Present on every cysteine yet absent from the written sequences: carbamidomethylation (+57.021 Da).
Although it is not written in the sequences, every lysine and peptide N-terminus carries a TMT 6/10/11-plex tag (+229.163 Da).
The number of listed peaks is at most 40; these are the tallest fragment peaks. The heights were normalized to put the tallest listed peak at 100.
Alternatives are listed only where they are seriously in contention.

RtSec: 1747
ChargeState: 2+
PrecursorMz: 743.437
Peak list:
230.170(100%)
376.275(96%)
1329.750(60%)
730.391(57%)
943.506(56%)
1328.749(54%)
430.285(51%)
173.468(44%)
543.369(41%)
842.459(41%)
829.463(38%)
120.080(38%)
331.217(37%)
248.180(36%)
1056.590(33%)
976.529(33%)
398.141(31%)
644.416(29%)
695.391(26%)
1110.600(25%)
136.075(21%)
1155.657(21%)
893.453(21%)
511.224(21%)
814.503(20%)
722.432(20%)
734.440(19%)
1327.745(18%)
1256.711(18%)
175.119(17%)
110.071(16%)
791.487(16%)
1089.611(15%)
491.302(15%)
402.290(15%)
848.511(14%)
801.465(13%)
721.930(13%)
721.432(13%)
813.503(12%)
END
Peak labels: whole tag at 230.170; y1 at 376.275; y6 at 943.506; b2 at 430.285; b3 at 543.369; y5 at 842.459; imm. F at 120.080; b1 at 331.217; y7 at 1056.590; b4 at 644.416; y4 at 695.391; b8 at 1110.600; y8 at 1155.657; b5 at 791.487; y2 at 491.302; a2 at 402.290; b6 at 848.511
Sequence: TVITFGFDK [0.99]
Modifications: only the fixed ones | Formula: C65[13C]8H114N12[15N]2O18 | Calculated monoisotopic mass: 1484.8645 Da | Matched intensity: 52% | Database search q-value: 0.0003 | Protein's organism: Chaetomium thermophilum | Measured neutral mass: 1484.859 Da

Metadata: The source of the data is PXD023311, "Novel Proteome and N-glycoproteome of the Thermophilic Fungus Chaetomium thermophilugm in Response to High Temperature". Biological source: Thermochaetoides thermophila. The sample: strain: CGMCC 3.17990; material: mycelium; medium: CCM medium; time: 3 days growth; temperature: 30, 50 and 55 °C mixed in one TMT set; fraction: 1. Proteins were cut into peptides with trypsin. Instrument: Q Exactive Plus (fragmentation by HCD).